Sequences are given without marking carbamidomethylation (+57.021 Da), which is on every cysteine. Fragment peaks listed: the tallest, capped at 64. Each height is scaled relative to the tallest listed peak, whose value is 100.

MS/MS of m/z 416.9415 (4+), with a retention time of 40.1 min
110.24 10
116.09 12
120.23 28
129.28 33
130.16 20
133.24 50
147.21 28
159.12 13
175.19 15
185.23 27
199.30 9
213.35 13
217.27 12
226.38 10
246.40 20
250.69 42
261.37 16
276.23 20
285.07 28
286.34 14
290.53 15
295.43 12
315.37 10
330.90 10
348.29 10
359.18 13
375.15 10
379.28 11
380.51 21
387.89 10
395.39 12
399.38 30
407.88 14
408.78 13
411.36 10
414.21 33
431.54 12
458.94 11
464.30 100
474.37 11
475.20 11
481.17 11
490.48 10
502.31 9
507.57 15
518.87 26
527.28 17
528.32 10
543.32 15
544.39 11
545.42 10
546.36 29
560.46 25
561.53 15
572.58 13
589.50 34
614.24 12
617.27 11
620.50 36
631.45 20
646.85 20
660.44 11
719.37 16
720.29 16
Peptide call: ELESSEEGGSAEERR (prob. 0.70) / HFNSDVM[+15.9949]ASDNGGAVK (prob. 0.10) / other (prob. 0.20)
Another sequence also explains some of the peaks.
Observed mass: 1663.737 Da
Ion assignments, assuming the first: 175.19 (y1), 589.50 (y4), 660.44 (y5), 560.46 (y10 2+), 546.36 (b5), 431.54 (y8 2+ or b8 2+)

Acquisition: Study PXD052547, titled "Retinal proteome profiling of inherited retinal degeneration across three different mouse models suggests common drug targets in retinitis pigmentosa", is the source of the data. Material from Mus musculus was analysed. Conditions of this sample: material: retina; genotype: RhoP23H/WT heterozygous; health: retinitis pigmentosa model (autosomal dominant). Digested with trypsin. Data were collected with HCD fragmentation on Orbitrap Fusion Lumos. Fragment m/z values are accurate only to about 0.5.